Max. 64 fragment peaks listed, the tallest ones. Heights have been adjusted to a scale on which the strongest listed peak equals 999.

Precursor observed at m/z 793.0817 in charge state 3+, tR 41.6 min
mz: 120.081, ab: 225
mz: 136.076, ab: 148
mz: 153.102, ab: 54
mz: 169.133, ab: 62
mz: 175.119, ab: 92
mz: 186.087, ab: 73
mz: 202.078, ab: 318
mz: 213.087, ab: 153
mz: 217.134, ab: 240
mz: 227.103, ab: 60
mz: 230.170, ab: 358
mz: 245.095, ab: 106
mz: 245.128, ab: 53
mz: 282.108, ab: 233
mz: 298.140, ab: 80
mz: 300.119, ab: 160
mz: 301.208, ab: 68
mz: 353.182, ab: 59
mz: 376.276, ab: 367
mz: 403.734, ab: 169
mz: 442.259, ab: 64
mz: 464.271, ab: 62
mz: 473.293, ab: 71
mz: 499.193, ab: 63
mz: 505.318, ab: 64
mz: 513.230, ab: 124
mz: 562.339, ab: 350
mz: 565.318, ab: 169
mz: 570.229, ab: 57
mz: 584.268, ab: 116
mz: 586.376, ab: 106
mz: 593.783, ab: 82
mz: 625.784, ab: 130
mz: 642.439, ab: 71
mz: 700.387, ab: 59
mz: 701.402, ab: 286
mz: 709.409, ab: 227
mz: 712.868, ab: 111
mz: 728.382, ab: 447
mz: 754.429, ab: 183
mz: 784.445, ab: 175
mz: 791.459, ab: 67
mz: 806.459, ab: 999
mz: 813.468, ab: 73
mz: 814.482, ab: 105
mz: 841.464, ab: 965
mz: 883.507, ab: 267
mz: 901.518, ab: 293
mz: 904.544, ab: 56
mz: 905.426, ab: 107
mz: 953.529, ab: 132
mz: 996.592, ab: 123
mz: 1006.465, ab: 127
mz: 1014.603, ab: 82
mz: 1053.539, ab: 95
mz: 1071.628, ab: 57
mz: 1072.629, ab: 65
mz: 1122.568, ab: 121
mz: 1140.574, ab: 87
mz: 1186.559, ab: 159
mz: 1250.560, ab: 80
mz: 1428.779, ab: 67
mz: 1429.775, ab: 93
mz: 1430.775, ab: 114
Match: (tmt)-AATIDLSIIPM(ox)TC(triox)GSSFK(tmt) [strong]
Molecular formula: C97[13C]8H175N21[15N]2O34S2 | Calculated mass: 2376.2322 Da | Backbone bonds with an ion: 12 of 17 | Precursor neutral mass: 2376.223 Da | Stretches of unproven order: A2-T3, P10-M11, G14-F17
Explained peaks: [(120.081, "F immonium"), (230.170, "cleaved tag"), (301.208, "b1"), (376.276, "y1"), (473.293, "b3"), (586.376, "b4"), (593.783, "y9-CH4SO^2+"), (625.784, "y9^2+"), (701.402, "b5"), (754.429, "y5"), (814.482, "b6"), (883.507, "b7-H2O"), (901.518, "b7"), (905.426, "y6"), (996.592, "b8-H2O"), (1006.465, "y7"), (1014.603, "b8"), (1186.559, "y9-CH4SO"), (1250.560, "y9")]
Looks chimeric with: (tmt)-AYTYLPDSVNAFPFGEK(tmt)/3 at m/z 793.09, with b2 464.271, y2 505.318, y3 562.339, b3 565.318, y4 709.409, b4 728.382, y5 806.459, b5 841.464, y6 953.529, b7 1053.539, b8 1140.574

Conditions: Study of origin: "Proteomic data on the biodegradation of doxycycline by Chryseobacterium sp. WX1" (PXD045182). The sample is from Chryseobacterium sp. P567. Sample conditions: strain: WX1; material: cells; time: 24 h; medium: doxycycline degradation medium. Protein cleavage by trypsin. MS instrument: Orbitrap Exploris 480 | fragmentation: HCD.